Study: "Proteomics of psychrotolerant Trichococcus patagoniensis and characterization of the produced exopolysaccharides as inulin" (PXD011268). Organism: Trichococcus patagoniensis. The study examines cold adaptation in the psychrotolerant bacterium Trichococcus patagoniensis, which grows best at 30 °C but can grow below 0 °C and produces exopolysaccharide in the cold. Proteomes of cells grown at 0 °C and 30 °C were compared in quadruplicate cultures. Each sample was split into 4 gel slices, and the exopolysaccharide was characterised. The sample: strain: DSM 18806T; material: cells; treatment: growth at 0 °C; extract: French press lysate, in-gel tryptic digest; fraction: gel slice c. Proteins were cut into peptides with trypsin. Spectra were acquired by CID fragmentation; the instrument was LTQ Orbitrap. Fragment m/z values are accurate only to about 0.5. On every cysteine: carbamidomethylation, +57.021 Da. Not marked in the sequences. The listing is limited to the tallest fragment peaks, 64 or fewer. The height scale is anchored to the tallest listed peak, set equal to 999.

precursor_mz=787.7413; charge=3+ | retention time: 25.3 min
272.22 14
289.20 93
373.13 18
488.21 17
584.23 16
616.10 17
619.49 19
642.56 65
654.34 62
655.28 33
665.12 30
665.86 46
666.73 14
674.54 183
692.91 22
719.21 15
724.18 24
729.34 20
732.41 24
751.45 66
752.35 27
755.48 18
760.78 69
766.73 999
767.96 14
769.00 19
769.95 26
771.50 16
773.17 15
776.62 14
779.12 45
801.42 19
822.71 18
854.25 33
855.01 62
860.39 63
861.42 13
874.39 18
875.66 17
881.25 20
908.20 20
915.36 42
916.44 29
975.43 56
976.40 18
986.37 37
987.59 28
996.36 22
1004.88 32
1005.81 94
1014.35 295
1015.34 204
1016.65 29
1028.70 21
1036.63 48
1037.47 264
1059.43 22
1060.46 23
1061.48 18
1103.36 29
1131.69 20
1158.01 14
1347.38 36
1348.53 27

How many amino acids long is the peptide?
Number of residues: 21.

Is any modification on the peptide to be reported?
Yes, report oxidation on M11.

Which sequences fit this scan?
  VLVRADFNVPM[Oxidation]KDGAITNDNR, very high, 99%

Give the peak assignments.
b9 at 1014.35, b19^2 at 1037.47, b9 13C at 1015.34, y12^2 at 674.54, y2 at 289.20, b13^2 at 751.45, y8 at 860.39, b6 at 654.34, y9 at 975.43, b8 at 915.36, y12 at 1347.38, b6 13C at 655.28, y15^2 at 854.25, y10 at 1103.36, b8 13C at 916.44, y12 13C at 1348.53, y6 at 732.41, y20^2 at 1131.69, y9 13C at 976.40, y8 13C at 861.42